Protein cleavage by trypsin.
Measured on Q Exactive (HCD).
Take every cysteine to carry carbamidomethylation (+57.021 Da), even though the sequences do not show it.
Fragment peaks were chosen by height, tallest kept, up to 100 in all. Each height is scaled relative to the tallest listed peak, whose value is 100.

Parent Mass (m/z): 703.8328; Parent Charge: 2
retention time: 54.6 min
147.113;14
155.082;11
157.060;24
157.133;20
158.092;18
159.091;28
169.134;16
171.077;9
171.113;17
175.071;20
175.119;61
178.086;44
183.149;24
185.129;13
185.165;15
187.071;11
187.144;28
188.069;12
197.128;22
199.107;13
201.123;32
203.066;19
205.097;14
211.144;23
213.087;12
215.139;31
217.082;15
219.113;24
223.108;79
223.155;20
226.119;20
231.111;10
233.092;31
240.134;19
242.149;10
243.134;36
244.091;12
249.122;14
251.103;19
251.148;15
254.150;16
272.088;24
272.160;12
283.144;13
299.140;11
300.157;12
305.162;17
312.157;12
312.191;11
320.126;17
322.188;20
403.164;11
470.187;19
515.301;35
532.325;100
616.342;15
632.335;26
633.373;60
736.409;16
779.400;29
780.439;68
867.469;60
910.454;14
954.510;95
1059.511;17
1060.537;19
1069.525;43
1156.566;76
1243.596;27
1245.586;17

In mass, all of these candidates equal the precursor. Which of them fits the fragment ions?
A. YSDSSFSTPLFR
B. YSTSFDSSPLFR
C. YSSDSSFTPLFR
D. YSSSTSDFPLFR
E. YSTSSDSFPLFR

The answer is YSSDSSFTPLFR, option C. Tally of matched b and y ions: 9 for A, 6 for B, 11 for C, 7 for D and 6 for E.

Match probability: 99%
Peak identities:
157.060: int(SS-H2O)
158.092: y1-NH3
171.113: int(TP-CO)
175.071: int(SS)
175.119: y1
183.149: int(PL-CO)
199.107: int(TP)
203.066: int(SD)
211.144: int(PL)
223.108: a2
231.111: int(FT-H2O)
233.092: b2-H2O
249.122: int(FT)
251.103: b2
305.162: y2-NH3
312.191: int(TPL)
320.126: b3-H2O
322.188: y2
515.301: y4-NH3
532.325: y4
616.342: y5-NH3
633.373: y5
780.439: y6
867.469: y7
954.510: y8
1069.525: y9
1156.566: y10
1243.596: y11